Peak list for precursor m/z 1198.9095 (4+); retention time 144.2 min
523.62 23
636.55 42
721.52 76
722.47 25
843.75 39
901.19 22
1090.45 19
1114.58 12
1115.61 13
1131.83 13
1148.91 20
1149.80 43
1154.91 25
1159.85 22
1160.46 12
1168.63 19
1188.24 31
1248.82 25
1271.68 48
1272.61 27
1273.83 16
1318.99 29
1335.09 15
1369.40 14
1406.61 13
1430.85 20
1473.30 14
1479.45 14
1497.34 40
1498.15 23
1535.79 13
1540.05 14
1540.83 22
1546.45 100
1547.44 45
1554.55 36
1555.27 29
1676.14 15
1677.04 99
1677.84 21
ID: [TMT6plex]-C[Nethylmaleimide]SEGVFLLTTTPRPVIVEPLEQLDDEDGLPEK[TMT6plex]LAQK[TMT6plex]
Assignment confidence: strong, 90%
Runners-up: none close
Modified residues: a TMT 6/10/11-plex tag on the N-terminus, N-ethylmaleimide on C1, a TMT 6/10/11-plex tag on K32 and a TMT 6/10/11-plex tag on K36; Formula: C206[13C]12H354N47[15N]3O67S; Theoretical neutral mass: 4791.5865 Da; Cleavages seen: 10 of 35; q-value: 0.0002; Source protein: Splicing factor, proline- and glutamine-rich (Sfpq, Q8VIJ6); Residues: 423-458; Order not shown by the fragments: C1-L7, L8-E18, P19-E21, Q22-D24, E26-D27, G28-L29, P30-E31, L33-Q35
Peak assignments:
523.62 23 y(5)^2
636.55 42 y(7)^2
721.52 76 y(9)^2
722.47 25 unassigned
843.75 39 y(11)^2
901.19 22 y(12)^2
1090.45 19 b(7)
1114.58 12 unassigned
1115.61 13 unassigned
1131.83 13 unassigned
1148.91 20 b(18)^2
1149.80 43 unassigned
1154.91 25 unassigned
1159.85 22 unassigned
1160.46 12 unassigned
1168.63 19 unassigned
1188.24 31 unassigned
1248.82 25 y(18)^2
1271.68 48 y(7)
1272.61 27 y(7)+i
1273.83 16 unassigned
1318.99 29 b(21)^2
1335.09 15 unassigned
1369.40 14 b(32)^3
1406.61 13 unassigned
1430.85 20 unassigned
1473.30 14 b(35)^3
1479.45 14 unassigned
1497.34 40 unassigned
1498.15 23 unassigned
1535.79 13 unassigned
1540.05 14 y(10)-NH3
1540.83 22 unassigned
1546.45 100 unassigned
1547.44 45 unassigned
1554.55 36 b(25)^2
1555.27 29 unassigned
1676.14 15 b(27)^2
1677.04 99 unassigned
1677.84 21 unassigned

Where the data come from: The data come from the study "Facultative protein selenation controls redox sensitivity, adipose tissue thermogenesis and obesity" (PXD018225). The sample was prepared from Mus musculus. The study developed a mass spectrometric method to detect selenium incorporated into proteins in place of sulfur, focusing on thermogenic adipose tissue in mice. It examined facultative selenocysteine incorporation at cysteine sites such as UCP1 C253 and the effect of dietary selenium supplementation. Protein cleavage by trypsin. The measurements used LTQ Orbitrap Velos as the mass spectrometer and CID for fragmentation. Fragment tolerance: 0.5 m/z.